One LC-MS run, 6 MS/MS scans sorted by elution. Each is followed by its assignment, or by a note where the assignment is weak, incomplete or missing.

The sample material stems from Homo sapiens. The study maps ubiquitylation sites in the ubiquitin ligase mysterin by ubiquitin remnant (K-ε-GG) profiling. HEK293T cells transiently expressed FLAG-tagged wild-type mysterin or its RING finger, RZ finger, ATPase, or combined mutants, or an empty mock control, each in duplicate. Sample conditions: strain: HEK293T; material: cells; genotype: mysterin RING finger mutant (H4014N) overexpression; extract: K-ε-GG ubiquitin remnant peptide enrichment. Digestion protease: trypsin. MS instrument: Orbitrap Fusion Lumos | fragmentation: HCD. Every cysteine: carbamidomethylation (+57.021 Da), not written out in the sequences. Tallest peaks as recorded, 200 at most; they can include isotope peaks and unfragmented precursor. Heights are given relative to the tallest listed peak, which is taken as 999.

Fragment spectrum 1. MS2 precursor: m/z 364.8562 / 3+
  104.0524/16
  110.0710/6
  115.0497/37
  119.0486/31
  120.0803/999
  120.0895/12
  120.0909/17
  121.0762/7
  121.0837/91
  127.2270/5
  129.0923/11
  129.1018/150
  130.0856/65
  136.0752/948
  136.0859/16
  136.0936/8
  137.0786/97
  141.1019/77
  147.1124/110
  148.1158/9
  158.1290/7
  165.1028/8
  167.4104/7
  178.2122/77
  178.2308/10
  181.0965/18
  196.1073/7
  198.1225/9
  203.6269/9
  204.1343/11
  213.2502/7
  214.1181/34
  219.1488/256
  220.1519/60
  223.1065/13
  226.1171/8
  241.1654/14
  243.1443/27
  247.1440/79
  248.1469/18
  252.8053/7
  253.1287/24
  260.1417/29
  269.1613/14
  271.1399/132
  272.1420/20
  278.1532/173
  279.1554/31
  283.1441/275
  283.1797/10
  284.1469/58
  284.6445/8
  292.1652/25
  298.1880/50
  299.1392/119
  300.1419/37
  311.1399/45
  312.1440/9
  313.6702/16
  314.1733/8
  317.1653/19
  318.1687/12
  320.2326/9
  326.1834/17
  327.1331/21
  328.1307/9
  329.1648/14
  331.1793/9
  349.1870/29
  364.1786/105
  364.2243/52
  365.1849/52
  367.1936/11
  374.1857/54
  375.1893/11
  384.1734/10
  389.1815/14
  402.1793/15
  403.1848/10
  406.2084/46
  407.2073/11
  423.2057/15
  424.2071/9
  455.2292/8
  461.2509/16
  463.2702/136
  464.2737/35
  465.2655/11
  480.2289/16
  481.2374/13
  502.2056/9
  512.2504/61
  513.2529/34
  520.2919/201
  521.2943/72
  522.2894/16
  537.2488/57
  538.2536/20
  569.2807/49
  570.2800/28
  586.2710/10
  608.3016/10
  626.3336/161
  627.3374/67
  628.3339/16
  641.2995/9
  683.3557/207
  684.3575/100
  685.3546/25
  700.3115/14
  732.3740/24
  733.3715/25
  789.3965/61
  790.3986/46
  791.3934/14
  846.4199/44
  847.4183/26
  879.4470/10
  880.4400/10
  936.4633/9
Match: VFYYK(gg)MK [confident, 98%]
Chemical formula: C53H77N11O12S | Precursor mass error: -0.6 ppm | Share of listed intensity explained: 67%
Peaks accounted for: 104.0524 imm. M, 120.0803 imm. F, 129.1018 y1-H2O, 130.0856 y1-NH3, 136.0752 imm. Y, 137.0786 imm. Y isotope, 147.1124 y1, 148.1158 y1 isotope, 219.1488 a2, 220.1519 a2 isotope, 247.1440 b2, 248.1469 b2 isotope, 260.1417 y2-H2O, 278.1532 y2, 279.1554 y2 isotope, 283.1441 FY-CO internal, 284.1469 FY-CO internal isotope, 299.1392 YY-CO internal, 300.1419 YY-CO internal isotope, 311.1399 FY internal, 312.1440 FY internal isotope, 327.1331 YY internal, 374.1857 K(gg)M internal, 375.1893 K(gg)M internal isotope, 406.2084 YK(gg) internal, 520.2919 y3, 521.2943 y3 isotope, 537.2488 YK(gg)M internal, 538.2536 YK(gg)M internal isotope, 683.3557 y4, 684.3575 y4 isotope, 685.3546 y4 2nd isotope, 700.3115 YYK(gg)M internal, 846.4199 y5, 847.4183 y5 isotope

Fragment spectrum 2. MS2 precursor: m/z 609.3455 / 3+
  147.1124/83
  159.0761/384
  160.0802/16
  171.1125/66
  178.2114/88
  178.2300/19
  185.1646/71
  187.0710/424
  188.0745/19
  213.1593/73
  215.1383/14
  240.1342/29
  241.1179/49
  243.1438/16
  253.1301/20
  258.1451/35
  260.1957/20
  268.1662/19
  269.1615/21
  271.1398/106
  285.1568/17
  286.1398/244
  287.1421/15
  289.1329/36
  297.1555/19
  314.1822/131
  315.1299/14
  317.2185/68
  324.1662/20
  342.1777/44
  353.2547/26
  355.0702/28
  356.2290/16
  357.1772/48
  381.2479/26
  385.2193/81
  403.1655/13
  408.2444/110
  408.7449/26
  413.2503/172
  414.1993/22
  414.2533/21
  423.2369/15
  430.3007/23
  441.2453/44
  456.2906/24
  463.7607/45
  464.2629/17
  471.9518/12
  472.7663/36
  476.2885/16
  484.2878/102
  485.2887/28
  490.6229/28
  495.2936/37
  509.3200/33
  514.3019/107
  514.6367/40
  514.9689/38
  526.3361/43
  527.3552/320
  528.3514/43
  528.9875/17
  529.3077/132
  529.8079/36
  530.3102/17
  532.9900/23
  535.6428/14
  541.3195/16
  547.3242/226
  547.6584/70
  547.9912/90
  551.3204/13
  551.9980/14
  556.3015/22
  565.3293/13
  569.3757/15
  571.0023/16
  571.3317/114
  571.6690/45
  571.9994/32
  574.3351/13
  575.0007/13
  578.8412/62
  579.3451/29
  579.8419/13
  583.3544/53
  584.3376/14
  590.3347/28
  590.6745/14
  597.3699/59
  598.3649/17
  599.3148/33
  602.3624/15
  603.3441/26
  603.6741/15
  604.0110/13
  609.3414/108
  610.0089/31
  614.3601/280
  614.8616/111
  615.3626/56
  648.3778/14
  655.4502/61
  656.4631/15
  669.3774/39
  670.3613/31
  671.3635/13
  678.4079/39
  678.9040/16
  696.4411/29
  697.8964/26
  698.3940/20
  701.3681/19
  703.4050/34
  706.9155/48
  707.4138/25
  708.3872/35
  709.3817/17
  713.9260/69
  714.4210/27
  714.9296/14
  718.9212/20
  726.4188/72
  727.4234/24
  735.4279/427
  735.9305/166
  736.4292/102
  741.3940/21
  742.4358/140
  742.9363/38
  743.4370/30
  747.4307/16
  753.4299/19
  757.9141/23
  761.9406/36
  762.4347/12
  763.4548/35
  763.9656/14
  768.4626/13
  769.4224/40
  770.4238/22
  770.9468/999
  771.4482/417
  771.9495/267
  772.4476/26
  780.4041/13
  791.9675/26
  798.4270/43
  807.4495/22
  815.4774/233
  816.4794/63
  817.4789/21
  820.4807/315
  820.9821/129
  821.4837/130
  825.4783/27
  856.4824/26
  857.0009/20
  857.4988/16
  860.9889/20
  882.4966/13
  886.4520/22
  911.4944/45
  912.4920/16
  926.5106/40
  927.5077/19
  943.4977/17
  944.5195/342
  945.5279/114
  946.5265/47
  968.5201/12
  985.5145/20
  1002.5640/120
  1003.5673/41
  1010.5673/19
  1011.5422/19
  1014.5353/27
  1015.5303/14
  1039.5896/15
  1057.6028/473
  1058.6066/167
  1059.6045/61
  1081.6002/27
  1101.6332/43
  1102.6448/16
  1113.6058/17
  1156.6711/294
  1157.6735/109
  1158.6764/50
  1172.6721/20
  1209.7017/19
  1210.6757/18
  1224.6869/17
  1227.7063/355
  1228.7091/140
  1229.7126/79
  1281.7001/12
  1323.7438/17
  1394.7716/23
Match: DAVAK(gg)AVLECKPLGIK [confident, 99%]
Chemical formula: C80H140N22O24S | Precursor mass error: +0.8 ppm | Share of listed intensity explained: 77%
Peaks accounted for: 147.1124 y1, 159.0761 a2, 160.0802 a2 isotope, 171.1125 AV internal, 185.1646 VL-CO internal, 187.0710 b2, 188.0745 b2 isotope, 213.1593 VL internal, 258.1451 a3, 260.1957 y2, 268.1662 PLG internal, 286.1398 b3, 287.1421 b3 isotope, 289.1329 CK internal, 314.1822 AK(gg) internal, 317.2185 y3, 357.1772 b4, 381.2479 PLGI internal, 385.2193 AK(gg)A internal, 403.1655 LEC internal, 408.2444 y7++, 408.7449 y7++ isotope, 413.2503 VAK(gg) internal, 414.2533 VAK(gg) internal isotope, 430.3007 y4, 463.7607 y8-H2O++, 464.2629 y8-H2O++ isotope, 472.7663 y8++, 484.2878 AVAK(gg) internal, 485.2887 AVAK(gg) internal isotope, 514.3019 y13+++, 514.6367 y13+++ isotope, 514.9689 y13+++ 2nd isotope, 526.3361 K(gg)AVL internal, 527.3552 y5, 529.3077 y9++, 529.8079 y9++ isotope, 530.3102 y9++ 2nd isotope, 547.3242 y14+++, 547.6584 y14+++ isotope, 547.9912 y14+++ 2nd isotope, 571.0023 y15+++, 578.8412 y10++, 579.3451 y10++ isotope, 579.8419 y10++ 2nd isotope, 599.3148 b5, 603.3441 precursor-H2O+++, 603.6741 precursor-H2O+++ isotope, 604.0110 precursor-H2O+++ 2nd isotope, 609.3414 precursor+++, 614.3601 y11++, 614.8616 y11++ isotope, 615.3626 y11++ 2nd isotope, 655.4502 y6, 726.4188 y12-H2O++, 735.4279 y12++, 735.9305 y12++ isotope, 736.4292 y12++ 2nd isotope, 761.9406 y13-H2O++, 769.4224 b7, 770.4238 b7 isotope, 770.9468 y13++, 771.4482 y13++ isotope, 771.9495 y13++ 2nd isotope, 772.4476 y13++ 3rd isotope, 815.4774 y7, 816.4794 y7 isotope, 817.4789 y7 2nd isotope, 820.4807 y14++, 820.9821 y14++ isotope, 821.4837 y14++ 2nd isotope, 882.4966 b8, 926.5106 y8-H2O, 927.5077 y8-H2O isotope, 944.5195 y8, 945.5279 y8 isotope, 946.5265 y8 2nd isotope, 1011.5422 b9, 1039.5896 y9-H2O, 1057.6028 y9, 1058.6066 y9 isotope, 1059.6045 y9 2nd isotope, 1156.6711 y10, 1157.6735 y10 isotope, 1158.6764 y10 2nd isotope, 1209.7017 y11-H2O, 1210.6757 y11-NH3, 1227.7063 y11, 1228.7091 y11 isotope, 1229.7126 y11 2nd isotope

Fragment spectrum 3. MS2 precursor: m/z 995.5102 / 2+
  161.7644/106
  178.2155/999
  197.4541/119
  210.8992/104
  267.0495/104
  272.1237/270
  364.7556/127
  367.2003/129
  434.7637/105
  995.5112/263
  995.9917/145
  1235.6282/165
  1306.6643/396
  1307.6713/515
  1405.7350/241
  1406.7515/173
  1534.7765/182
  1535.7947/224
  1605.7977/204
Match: EAALAEVADEK(gg)MLSGLTK [leaning, 65%] or EAALAEVADEKMLSGLTK(gg) [doubtful, 25%]
Same sequence; the site is what is uncertain.
Peaks accounted for (best match): 272.1237 b3, 367.2003 b4-H2O, 995.5112 precursor++, 1235.6282 y10, 1306.6643 y11, 1307.6713 y11 isotope, 1405.7350 y12, 1534.7765 y13

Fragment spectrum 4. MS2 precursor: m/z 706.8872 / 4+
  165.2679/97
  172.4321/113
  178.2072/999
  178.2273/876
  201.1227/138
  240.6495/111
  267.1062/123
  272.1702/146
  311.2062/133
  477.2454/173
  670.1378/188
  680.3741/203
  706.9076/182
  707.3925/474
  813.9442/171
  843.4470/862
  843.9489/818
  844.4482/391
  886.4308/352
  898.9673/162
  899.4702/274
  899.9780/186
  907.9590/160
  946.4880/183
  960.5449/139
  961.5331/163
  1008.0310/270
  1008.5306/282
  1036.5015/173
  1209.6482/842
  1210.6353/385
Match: QNK(gg)LVLSLEPLEHPLISSPSFFSK [tentative, 60%] or anything else [tentative, 40%]
Peaks accounted for: 201.1227 LS internal, 267.1062 EH internal, 477.2454 PLEH internal, 680.3741 b5-NH3, 843.4470 y15++, 843.9489 y15++ isotope, 844.4482 y15++ 2nd isotope, 886.4308 y8, 898.9673 y16-H2O++, 899.4702 y16-H2O++ isotope, 899.9780 y16-H2O++ 2nd isotope, 907.9590 y16++, 961.5331 b16-NH3++, 1008.0310 y18++, 1008.5306 y18++ isotope, 1209.6482 y11

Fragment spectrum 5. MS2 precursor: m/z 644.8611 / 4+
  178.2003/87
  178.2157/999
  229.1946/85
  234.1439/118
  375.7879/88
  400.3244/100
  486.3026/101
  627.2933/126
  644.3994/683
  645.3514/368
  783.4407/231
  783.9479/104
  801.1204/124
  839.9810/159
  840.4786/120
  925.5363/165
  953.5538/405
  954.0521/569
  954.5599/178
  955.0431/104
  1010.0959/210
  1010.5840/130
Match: TGQAAELGGLLK(gg)YVRPFLNSISK [tentative, 60%] or anything else [tentative, 40%]
Peaks accounted for: 234.1439 y2, 783.4407 y12++, 783.9479 y12++ isotope, 839.9810 y13++, 840.4786 y13++ isotope, 953.5538 y16++, 954.0521 y16++ isotope, 954.5599 y16++ 2nd isotope, 1010.0959 y17++

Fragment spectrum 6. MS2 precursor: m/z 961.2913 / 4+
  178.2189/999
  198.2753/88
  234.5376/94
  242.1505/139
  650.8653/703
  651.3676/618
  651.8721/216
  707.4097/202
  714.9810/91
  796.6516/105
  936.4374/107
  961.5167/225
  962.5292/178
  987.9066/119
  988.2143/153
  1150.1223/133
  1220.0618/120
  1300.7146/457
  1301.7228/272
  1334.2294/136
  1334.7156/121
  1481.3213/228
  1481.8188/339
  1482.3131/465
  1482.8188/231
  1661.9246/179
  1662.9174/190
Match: ALGLGVEQLPVVFEDVVLHQATILPK(gg)TGTVSLEVR [tentative, 60%] or anything else [tentative, 40%]
Peaks accounted for: 242.1505 b3, 650.8653 y11++, 651.3676 y11++ isotope, 651.8721 y11++ 2nd isotope, 707.4097 y12++, 1150.1223 b22-NH3++, 1300.7146 y11, 1301.7228 y11 isotope, 1481.3213 y26++, 1481.8188 y26++ isotope, 1482.3131 y26++ 2nd isotope, 1482.8188 y26++ 3rd isotope